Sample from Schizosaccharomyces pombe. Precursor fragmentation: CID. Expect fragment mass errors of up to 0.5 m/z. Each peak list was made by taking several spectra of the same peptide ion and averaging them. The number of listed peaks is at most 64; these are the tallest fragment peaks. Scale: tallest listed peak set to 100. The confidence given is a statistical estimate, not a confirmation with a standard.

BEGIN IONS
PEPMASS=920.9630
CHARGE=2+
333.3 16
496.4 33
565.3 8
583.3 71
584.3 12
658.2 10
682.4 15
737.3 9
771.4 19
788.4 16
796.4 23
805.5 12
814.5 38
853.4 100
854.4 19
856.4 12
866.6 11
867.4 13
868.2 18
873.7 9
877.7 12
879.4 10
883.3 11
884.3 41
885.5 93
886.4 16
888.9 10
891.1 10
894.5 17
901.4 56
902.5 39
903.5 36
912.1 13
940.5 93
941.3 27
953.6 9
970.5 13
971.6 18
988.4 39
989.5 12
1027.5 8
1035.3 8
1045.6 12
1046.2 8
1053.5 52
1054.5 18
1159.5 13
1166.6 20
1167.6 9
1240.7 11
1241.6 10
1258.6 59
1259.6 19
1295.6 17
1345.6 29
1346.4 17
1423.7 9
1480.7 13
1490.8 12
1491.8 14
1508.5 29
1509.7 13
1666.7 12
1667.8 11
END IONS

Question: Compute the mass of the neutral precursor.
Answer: In daltons, 1839.911, from (m/z − 1.00728) × 2.

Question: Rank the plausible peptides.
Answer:
* NVFGGAELLSGNVSYGTR: firm

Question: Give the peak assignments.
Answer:
333.3 y3 or a3
496.4 y4
565.3 y5-H2O
583.3 y5
584.3 y5 isotope
658.2 b7-NH3
682.4 y6
771.4 b8-NH3
788.4 b8
796.4 y7
805.5 y16-H2O++
814.5 y16++
853.4 y8
854.4 y8 isotope
901.4 b9
902.5 b9 isotope
912.1 parent-H2O++
940.5 y9
970.5 b10-H2O
988.4 b10
989.5 b10 isotope
1027.5 b11-H2O
1035.3 y10-H2O
1045.6 b11
1053.5 y10
1054.5 y10 isotope
1159.5 b12
1166.6 y11
1167.6 y11 isotope
1240.7 b13-H2O
1258.6 b13
1259.6 b13 isotope
1295.6 y12
1345.6 b14
1346.4 b14 isotope
1423.7 y14
1480.7 y15
1490.8 b15-H2O
1666.7 b17
1667.8 b17 isotope

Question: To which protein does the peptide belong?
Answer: SAM50-like protein SPAC17C9.06 (SPAC17C9.06, Q10478), residues 156 to 173.